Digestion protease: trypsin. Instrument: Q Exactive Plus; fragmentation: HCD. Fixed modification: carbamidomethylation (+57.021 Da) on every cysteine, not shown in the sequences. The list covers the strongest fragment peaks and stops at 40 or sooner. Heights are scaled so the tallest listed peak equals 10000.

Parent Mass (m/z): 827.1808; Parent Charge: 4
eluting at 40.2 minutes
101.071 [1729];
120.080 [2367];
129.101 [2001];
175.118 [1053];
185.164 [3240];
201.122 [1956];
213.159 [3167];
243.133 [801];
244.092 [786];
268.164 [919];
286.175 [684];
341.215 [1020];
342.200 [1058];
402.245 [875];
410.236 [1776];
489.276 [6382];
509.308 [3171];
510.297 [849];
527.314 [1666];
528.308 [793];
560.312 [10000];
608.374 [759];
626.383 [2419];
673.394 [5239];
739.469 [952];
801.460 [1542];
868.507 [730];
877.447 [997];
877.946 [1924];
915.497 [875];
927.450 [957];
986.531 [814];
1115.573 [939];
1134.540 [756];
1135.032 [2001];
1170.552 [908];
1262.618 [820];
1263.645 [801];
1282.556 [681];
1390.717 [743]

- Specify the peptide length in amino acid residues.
  It contains 30 residues.

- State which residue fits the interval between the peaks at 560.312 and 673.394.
  The peaks are 113.082 apart, matching leucine or isoleucine (L/I) with residue mass 113.084.

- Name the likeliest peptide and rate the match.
  #1 VLQSVVIEVAGDDQVTFDKFEANQLASLNR	99%

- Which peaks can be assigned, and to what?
  101.071 imm. Q | 120.080 imm. F | 175.118 y1 | 185.164 a2 | 201.122 int(VT) | 213.159 b2 | 243.133 int(IE) | 244.092 int(DQ) | 268.164 int(SVV-H2O) | 286.175 int(SVV) | 341.215 b3 | 342.200 int(VIE) | 402.245 y3 | 410.236 b4-H2O | 489.276 y4 | 509.308 b5-H2O | 527.314 b5 | 560.312 y5 | 608.374 b6-H2O | 626.383 b6 | 673.394 y6 | 739.469 b7 | 801.460 y7 | 868.507 b8 | 877.447 y15^2 | 877.946 y15^2 isotope | 915.497 y8 | 986.531 y9 | 1115.573 y10 | 1134.540 y20^2 | 1135.032 y20^2 isotope